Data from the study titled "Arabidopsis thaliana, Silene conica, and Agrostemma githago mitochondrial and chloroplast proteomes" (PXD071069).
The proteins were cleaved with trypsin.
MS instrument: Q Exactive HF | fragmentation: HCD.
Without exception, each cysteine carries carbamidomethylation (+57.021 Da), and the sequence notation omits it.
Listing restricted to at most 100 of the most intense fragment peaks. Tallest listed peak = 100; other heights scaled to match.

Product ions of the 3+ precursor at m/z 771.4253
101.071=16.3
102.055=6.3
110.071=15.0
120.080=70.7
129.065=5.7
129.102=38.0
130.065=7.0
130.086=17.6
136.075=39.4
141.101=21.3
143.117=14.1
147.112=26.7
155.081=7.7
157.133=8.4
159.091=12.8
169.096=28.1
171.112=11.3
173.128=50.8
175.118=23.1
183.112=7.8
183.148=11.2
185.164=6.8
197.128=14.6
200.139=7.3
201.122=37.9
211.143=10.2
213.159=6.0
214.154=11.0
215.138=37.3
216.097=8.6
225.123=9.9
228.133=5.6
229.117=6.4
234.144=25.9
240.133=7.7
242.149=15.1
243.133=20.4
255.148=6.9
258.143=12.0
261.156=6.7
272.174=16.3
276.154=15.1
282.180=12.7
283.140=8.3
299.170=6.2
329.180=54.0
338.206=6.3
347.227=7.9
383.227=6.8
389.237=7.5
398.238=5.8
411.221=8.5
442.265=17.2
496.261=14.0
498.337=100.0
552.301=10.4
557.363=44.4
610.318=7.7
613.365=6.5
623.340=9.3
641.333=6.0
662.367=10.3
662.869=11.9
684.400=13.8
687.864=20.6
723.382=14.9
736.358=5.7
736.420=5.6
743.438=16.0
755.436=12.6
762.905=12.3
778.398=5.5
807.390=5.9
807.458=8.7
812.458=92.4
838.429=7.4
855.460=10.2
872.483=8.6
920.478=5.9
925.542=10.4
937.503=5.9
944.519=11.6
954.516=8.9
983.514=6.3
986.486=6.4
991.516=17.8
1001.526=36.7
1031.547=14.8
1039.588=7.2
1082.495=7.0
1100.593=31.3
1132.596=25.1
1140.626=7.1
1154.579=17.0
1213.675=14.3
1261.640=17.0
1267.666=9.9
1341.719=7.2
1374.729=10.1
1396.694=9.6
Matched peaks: 175.118 -> y1+ +R | 498.337 -> y4+ +PLI | 613.365 -> y5+ +D | 684.400 -> y6+ +A | 755.436 -> y7+ +A | 812.458 -> y8+ +G | 925.542 -> y9+ +I | 1039.588 -> y10+ +N | 1140.626 -> y11+ +T | 243.133 -> b2+ +EI | 855.460 -> b8+ | 954.516 -> b9+ +V | 1341.719 -> y13-NH3+ | 225.123 -> b2-H2O+ | 338.206 -> b3-H2O+ | 610.318 -> b6-H2O+ | 838.429 -> b8-NH3+ | 937.503 -> b9-NH3+ | 102.055 -> a1+ | 215.138 -> a2+ | 242.149 -> int. IGA | 299.170 -> int. AQV | 329.180 -> int. TNI | 398.238 -> int. AQVV | 101.071 -> imm. Q | 120.080 -> imm. F
Best hit: EILSNAQVVFATNIGAADPLIR
Probability correct: 99%
Mods: none
Elemental formula: C103H170N28O32
Share of listed intensity explained: 35%
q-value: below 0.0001
Neutral mass: 2311.254 Da